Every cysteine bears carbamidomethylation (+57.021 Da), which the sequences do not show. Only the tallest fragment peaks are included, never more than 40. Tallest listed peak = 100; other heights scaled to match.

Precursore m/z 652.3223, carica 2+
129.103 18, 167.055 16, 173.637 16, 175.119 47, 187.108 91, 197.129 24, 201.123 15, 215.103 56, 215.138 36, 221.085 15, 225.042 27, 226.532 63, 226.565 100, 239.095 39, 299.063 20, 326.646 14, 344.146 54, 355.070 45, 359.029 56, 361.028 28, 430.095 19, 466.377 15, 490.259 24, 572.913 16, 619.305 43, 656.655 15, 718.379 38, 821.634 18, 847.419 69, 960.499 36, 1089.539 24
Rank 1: DVEIEVETVDR
Chance of being right: 99%
Other contenders: none in contention
Calculated mass: 1302.6303 Da; Precursor mass error: -0.2 ppm; Explained intensity: 45%; Cleavages seen: 7 of 10; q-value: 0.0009
What each peak is:
mz,ion
175.119,y1
187.108,a2
201.123,TV internal
215.103,b2
344.146,b3
490.259,y4
619.305,y5
718.379,y6
847.419,y7
960.499,y8
1089.539,y9

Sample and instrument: Conditions of this sample: material: tomb wall material. Proteins were subjected to digestion with trypsin. Measured on Orbitrap Exploris 480 (HCD).